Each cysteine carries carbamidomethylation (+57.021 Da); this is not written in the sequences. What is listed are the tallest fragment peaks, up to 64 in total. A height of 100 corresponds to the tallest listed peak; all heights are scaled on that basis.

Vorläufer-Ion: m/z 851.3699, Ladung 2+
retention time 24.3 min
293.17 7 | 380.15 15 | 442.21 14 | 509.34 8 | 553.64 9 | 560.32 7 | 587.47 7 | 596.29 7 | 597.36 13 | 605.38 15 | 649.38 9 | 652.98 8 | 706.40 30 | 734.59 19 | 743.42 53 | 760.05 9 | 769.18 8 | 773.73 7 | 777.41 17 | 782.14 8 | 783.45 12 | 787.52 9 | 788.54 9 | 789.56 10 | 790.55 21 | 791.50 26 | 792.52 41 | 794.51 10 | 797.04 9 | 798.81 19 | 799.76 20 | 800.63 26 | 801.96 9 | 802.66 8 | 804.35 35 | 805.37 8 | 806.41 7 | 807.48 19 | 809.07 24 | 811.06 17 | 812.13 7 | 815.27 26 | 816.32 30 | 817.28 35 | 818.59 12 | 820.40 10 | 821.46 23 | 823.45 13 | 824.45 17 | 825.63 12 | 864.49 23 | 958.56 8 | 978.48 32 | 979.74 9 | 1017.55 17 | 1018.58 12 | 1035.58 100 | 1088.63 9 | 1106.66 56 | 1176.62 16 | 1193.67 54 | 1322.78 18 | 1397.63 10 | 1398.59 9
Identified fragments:
442.21: y(4)
605.38: y(5) +Y
706.40: y(6) +T
777.41: y(7) +A
864.49: y(8) +S
978.48: y(9) +N
1035.58: y(10) +G
1106.66: y(11) +A
1193.67: y(12) +S
597.36: y(12) 2+
1322.78: y(13) +E
743.42: y(14) 2+ +Y
380.15: b(3) +TDY
509.34: b(4) +E
596.29: b(5) +S
1397.63: b(13)
587.47: y(5)-H2O
1017.55: y(10)-H2O
1088.63: y(11)-H2O
1176.62: y(12)-NH3
734.59: y(14)-H2O 2+
649.38: b(6)-H2O
820.40: b(8)-H2O
821.46: b(8)-NH3
1398.59: b(13) iso1
Likeliest peptide: TDYESAGNSATYHGTK
Estimated confidence: near certain
Molecular formula: C71H104N20O29
Error: -1.5 ppm
Share of listed intensity explained: 50%
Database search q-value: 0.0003

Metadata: The biological material was derived from Rattus norvegicus. Experimental condition: material: brain membranes; extract: affinity purified protein complexes, in-gel tryptic digest. For digestion, trypsin was used. Instrument for these spectra: LTQ Orbitrap Elite. Fragment m/z values are accurate only to about 0.5.